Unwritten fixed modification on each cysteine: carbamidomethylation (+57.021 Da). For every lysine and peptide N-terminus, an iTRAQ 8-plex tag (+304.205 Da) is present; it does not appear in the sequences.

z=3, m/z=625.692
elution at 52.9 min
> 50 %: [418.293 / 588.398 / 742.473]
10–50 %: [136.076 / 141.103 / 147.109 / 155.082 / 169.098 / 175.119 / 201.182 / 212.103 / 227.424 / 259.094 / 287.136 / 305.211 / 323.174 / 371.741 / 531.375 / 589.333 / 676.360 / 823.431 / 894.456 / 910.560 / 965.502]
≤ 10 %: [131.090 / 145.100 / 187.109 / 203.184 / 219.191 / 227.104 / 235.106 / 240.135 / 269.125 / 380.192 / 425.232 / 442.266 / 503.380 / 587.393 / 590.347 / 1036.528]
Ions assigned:
742.473: b5
588.398: b3
418.293: b1
676.360: y6
531.375: b2
823.431: y7
175.119: y1
894.456: y8
965.502: y9
589.333: y5
910.560: b7
212.103: internal-GPG
305.211: intact tag
169.098: internal-PA
141.103: internal-PA-28
287.136: y2-17
155.082: internal-GP
503.380: a2
1036.528: y10
235.106: internal-FS
240.135: internal-PAA
Peptide call: LLGPGPAAAFSVSVER
How sure: 99%
Elemental formula: C78[13C]7H139N22[15N]O24
Calculated monoisotopic mass: 1874.0569 Da
Cleavages seen: 11 of 15
Order taken from the database: P4-G5, V12-E15

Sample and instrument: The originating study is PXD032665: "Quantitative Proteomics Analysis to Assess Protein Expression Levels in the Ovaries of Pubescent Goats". The analysed material came from Capra hircus. The digesting enzyme was trypsin. Recorded on Q Exactive HF.